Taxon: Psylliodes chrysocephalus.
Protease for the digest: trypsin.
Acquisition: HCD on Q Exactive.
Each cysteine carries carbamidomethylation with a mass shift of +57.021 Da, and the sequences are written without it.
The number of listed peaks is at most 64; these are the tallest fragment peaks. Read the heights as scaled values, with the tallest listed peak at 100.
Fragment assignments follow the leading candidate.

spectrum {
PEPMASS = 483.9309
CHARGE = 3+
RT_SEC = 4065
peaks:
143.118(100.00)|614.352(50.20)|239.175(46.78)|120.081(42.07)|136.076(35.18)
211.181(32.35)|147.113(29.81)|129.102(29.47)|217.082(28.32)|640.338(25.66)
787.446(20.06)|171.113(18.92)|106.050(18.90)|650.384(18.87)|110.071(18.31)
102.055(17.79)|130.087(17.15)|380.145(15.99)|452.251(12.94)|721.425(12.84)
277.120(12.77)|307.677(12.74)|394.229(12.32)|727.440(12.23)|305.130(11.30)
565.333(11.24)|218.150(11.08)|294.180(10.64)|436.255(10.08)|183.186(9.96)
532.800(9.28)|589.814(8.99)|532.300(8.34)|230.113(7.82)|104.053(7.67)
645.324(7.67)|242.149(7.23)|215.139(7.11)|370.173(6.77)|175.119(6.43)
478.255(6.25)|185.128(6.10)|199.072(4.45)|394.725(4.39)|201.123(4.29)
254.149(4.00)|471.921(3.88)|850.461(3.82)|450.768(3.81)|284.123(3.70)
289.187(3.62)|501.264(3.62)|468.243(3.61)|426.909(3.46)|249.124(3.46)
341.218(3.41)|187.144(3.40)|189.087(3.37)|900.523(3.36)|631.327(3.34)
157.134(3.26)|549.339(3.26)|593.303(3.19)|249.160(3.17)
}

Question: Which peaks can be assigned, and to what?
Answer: 110.071 [imm H]; 120.081 [imm F]; 129.102 [y1-H2O]; 130.087 [y1-NH3]; 136.076 [imm Y]; 143.118 [a2]; 147.113 [y1]; 171.113 [b2]; 187.144 [int(LT-CO)]; 189.087 [int(TD-CO)]; 199.072 [int(TD-H2O)]; 201.123 [y2-NH3]; 215.139 [int(LT)]; 217.082 [int(TD)]; 218.150 [y2]; 254.149 [b3-H2O]; 289.187 [y3]; 380.145 [int(TDY)]; 394.229 [y7++]; 436.255 [y4]; 450.768 [y8++]; 478.255 [parent-NH3+++]; 532.300 [y9++]; 532.800 [y9++ iso1]; 549.339 [y5]; 589.814 [y10++]; 631.327 [y11-H2O++]; 640.338 [y11++]; 645.324 [b6-H2O]; 650.384 [y6]; 787.446 [y7]; 900.523 [y8]

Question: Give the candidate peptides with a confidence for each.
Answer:
1) GLTDYLHTIFAAK: almost certain

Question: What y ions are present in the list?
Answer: y1, y2, y3, y4, y5, y6, y7, y8, y9, y10 and y11.

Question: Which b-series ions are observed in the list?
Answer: b2.